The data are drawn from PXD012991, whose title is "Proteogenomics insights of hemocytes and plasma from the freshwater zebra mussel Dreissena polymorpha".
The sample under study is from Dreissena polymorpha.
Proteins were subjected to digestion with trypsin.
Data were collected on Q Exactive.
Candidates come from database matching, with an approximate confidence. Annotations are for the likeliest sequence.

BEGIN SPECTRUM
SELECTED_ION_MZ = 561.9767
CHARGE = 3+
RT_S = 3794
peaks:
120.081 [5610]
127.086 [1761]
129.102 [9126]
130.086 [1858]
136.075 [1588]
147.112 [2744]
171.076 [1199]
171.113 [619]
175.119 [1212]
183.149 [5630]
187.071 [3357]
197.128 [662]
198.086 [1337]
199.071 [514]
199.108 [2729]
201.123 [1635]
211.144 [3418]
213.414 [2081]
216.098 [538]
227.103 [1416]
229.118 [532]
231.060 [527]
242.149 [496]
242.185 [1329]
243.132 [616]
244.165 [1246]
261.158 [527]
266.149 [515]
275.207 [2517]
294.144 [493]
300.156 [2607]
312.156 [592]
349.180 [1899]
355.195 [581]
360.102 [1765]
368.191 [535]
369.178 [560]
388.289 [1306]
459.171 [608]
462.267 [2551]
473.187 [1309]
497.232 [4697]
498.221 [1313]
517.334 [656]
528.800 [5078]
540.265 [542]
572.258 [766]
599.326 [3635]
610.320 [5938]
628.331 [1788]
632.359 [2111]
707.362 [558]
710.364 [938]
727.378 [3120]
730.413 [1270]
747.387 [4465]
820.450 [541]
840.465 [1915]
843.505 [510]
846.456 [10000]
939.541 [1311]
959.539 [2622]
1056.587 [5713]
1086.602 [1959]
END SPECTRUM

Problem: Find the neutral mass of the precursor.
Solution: Neutral mass: 1682.908 Da; formula: (m/z − 1.00728) × 3.

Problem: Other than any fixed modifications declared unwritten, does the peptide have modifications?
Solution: No.

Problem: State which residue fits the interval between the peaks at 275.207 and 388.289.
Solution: The gap amounts to 113.082; the matching residue is leucine or isoleucine (L/I) at residue mass 113.084.

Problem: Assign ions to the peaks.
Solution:
- 147.112: y(1) +K
- 275.207: y(2) +K
- 388.289: y(3) +L
- 517.334: y(4) +E
- 632.359: y(5) +D
- 747.387: y(6) +D
- 846.456: y(7) +V
- 959.539: y(8) +I
- 1056.587: y(9) +P
- 528.800: y(9)^2
- 216.098: b(2) +QS
- 628.331: b(6)
- 129.102: y(1)-18
- 130.086: y(1)-17
- 198.086: b(2)-18
- 199.071: b(2)-17
- 312.156: b(3)-17
- 368.191: b(4)-18
- 369.178: b(4)-17
- 497.232: b(5)-18
- 498.221: b(5)-17
- 610.320: b(6)-18
- 707.362: b(7)-18
- 820.450: b(8)-18
- 171.113: int LG
- 183.149: int LP-28
- 187.071: int GE
- 201.123: int SL
- 211.144: int LP
- 231.060: int DD
- 242.185: int LK
- 243.132: int EL
- 300.156: int LGE
- 360.102: int DDE
- 459.171: int VDDE
- 473.187: int DDEL
- 540.265: int PIVDD

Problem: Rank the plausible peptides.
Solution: QSLGELPIVDDELKK, probability 99%

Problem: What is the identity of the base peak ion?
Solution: For m/z 846.456, the assignment is y(7): the last 7 residues (VDDELKK), charge 1+.

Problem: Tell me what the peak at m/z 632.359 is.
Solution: Peak m/z 632.359 -> y(5): the last 5 residues (DELKK), charge 1+.

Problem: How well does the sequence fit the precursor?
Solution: The mass error is -0.5 ppm, as the calculated m/z is 561.9770.

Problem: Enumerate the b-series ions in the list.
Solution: b2 and b6.